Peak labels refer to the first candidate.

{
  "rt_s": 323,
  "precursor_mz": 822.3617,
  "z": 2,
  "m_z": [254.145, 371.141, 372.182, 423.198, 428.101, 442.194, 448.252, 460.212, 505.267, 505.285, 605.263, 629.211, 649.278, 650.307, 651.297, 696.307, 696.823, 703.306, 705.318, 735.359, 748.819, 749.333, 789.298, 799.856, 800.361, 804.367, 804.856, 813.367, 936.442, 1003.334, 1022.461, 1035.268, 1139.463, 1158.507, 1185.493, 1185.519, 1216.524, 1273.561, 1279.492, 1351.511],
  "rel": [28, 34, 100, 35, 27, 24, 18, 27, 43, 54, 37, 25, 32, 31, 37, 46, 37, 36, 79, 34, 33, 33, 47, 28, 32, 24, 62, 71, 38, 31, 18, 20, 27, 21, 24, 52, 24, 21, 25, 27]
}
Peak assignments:
mz,ion
505.27,y4
696.31,y12-H2O++
705.32,y12++
735.36,b6
748.82,y13++
804.37,b7-H2O
813.37,prec-H2O++
1022.46,y9
1139.46,b10
1185.52,y10
Best hit: FSHSYLSDSDTE[Carbamidomethyl]AK, 0.35 / something unlisted, 0.65
Observed mass: 1642.709 Da

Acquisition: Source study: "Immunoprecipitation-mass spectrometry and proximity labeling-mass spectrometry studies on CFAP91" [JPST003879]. Origin (species): Mus musculus. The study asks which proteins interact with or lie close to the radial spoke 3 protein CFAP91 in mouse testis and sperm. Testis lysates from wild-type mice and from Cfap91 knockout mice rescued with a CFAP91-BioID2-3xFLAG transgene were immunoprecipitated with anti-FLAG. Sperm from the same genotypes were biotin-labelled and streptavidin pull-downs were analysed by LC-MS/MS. Sample details: method: nanoLC-MS/MS, timsTOF Pro. Proteolysis: trypsin.